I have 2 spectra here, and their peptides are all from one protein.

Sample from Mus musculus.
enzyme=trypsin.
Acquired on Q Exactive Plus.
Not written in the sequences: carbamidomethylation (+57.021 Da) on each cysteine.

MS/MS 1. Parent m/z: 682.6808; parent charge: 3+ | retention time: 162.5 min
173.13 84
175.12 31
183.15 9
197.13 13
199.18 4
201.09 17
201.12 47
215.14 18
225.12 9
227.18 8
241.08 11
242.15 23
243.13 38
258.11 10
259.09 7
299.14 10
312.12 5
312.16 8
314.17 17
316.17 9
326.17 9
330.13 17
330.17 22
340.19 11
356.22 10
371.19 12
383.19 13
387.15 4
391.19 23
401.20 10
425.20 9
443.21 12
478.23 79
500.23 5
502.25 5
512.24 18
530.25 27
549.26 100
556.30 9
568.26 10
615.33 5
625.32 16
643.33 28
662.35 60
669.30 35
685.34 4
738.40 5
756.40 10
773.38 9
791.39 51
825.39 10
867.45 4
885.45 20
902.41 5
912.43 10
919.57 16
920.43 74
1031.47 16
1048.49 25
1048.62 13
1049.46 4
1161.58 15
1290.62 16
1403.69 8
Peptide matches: {"SLEAEILQ(deam)LQEELASSER": "99%"}
Ion assignments: 175.12: y(1)+ +R, 391.19: y(3)+ +SE, 478.23: y(4)+ +S, 549.26: y(5)+ +A, 662.35: y(6)+ +L, 791.39: y(7)+ +E, 920.43: y(8)+ +E, 1048.49: y(9)+ +Q, 1161.58: y(10)+ +L, 1290.62: y(11)+ +Q(deam), 1403.69: y(12)+ +L, 201.12: b(2)+ +SL, 330.17: b(3)+ +E, 401.20: b(4)+ +A, 530.25: b(5)+ +E, 643.33: b(6)+ +I, 885.45: b(8)+ +LQ(deam), 773.38: y(7)-H2O+, 902.41: y(8)-H2O+, 1031.47: y(9)-NH3+, 312.16: b(3)-H2O+, 383.19: b(4)-H2O+, 512.24: b(5)-H2O+, 625.32: b(6)-H2O+, 738.40: b(7)-H2O+, 867.45: b(8)-H2O+, 173.13: a(2)+, 502.25: a(5)+, 615.33: a(6)+, 199.18: IL-CO internal, 201.09: EA internal, 215.14: LE-CO internal, 225.12: LE-H2O internal, 227.18: IL internal, 241.08: EE-H2O internal, 242.15: LQ internal, 243.13: LE internal, 258.11: QE internal, 259.09: EE internal, 312.12: EAE-H2O internal, 314.17: LEA internal, 330.13: EAE internal, 356.22: EIL internal, 371.19: Q(deam)LQ internal, 387.15: QEE internal, 443.21: LEAE internal, 500.23: Q(deam)LQE internal

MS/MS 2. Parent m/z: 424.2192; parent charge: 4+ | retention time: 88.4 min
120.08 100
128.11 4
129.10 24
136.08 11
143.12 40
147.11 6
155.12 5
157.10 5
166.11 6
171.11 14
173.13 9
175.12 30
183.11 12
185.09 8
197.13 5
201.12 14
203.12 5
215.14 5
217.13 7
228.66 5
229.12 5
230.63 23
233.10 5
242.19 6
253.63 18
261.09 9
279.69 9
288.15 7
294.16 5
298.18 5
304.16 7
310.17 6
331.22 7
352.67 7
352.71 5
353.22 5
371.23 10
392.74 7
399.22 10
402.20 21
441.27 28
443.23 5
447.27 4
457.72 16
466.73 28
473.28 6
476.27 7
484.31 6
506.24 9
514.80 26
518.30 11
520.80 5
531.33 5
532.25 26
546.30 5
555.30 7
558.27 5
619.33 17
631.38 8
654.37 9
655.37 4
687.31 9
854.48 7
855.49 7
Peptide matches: {"LKEIFMQ(deam)VEDERR": "99%"}
Ion assignments: 175.12: y(1)+ +R, 331.22: y(2)+ +R, 166.11: y(2)++, 230.63: y(3)++ +E, 288.15: y(4)++ +D, 352.67: y(5)++ +E, 402.20: y(6)++ +V, 466.73: y(7)++ +Q(deam), 532.25: y(8)++ +M, 242.19: b(2)+ +LK, 371.23: b(3)+ +E, 484.31: b(4)+ +I, 631.38: b(5)+ +F, 443.23: y(3)-NH3+, 558.27: y(4)-NH3+, 687.31: y(5)-NH3+, 457.72: y(7)-H2O++, 353.22: b(3)-H2O+, 201.12: Q(deam)V-CO internal, 229.12: Q(deam)V internal, 233.10: MQ(deam)-CO internal, 261.09: MQ(deam) internal, 518.30: KEIF internal, 120.08: Imm-F

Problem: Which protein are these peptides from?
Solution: Myosin-10 (Myh10, Q61879).